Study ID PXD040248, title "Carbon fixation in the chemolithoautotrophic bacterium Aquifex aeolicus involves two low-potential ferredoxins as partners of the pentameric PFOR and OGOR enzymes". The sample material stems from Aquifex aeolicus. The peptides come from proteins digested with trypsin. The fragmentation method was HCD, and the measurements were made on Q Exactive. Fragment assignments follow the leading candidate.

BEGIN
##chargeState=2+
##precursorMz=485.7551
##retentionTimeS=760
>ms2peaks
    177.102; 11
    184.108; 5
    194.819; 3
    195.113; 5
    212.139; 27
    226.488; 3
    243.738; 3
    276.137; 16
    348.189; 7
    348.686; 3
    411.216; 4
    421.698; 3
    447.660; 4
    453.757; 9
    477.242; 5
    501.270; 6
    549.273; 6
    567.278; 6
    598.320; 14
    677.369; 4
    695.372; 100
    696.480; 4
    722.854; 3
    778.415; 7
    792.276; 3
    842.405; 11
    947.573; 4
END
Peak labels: [(195.113, "internal PP"), (212.139, "b2-CH4SO"), (276.137, "b2"), (348.189, "y7 2+"), (453.757, "prec-CH4SO 2+"), (477.242, "prec-NH3 2+"), (501.270, "y5"), (598.320, "y6"), (695.372, "y7"), (842.405, "y8")]
Candidate sequences: {"KM[+15.9949]PPGPAEK": "near certain"}
PTMs: oxidation on M2
Elemental formula: C42H71N11O13S
Monoisotopic mass: 969.4954 Da
Error: +0.3 ppm
Intensity explained: 72%
Backbone bonds with an ion: 4 of 8
Protein match: DUF505 domain-containing protein (aq_752, O66955)